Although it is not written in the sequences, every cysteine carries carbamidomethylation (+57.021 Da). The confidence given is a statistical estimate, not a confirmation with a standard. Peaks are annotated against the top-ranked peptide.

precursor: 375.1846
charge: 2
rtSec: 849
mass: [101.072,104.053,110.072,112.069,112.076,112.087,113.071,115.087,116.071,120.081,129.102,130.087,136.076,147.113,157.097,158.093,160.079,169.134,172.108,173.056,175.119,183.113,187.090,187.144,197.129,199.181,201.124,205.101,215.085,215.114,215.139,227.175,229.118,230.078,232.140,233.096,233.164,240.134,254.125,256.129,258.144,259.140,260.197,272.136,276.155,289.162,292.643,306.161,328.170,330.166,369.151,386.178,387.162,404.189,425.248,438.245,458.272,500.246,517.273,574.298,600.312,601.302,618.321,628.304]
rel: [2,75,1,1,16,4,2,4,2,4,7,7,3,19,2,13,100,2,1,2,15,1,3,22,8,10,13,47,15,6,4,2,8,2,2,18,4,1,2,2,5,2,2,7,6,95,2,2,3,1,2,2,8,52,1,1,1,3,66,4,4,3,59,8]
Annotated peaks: y1 175.119; y2 232.140; y3 289.162; y4 404.189; y5 517.273; y5++ 259.140; y6 618.321; b2 233.096; y1-NH3 158.093; y2-NH3 215.114; y3-NH3 272.136; y4-H2O 386.178; y4-NH3 387.162; y5-NH3 500.246; y6-H2O 600.312; b2-H2O 215.085; b3-H2O 328.170; a2 205.101; int. DG 173.056; int. TL-CO 187.144; int. TL-H2O 197.129; int. LD-CO 201.124; int. TL 215.139; int. LD 229.118; int. DGG 230.078; int. TLD 330.166; imm(M) 104.053; imm(R-NH3) 112.087
What it could be:
- MTLDGGR, probability 99%
Mods: none
Molecular formula: C29H52N10O11S
Explained intensity: 70%
Bond coverage: 6 of 6
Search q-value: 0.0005
Measured neutral mass: 748.355 Da

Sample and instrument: The peptides come from proteins digested with trypsin. MS2 spectra: HCD, acquired on Q Exactive HF.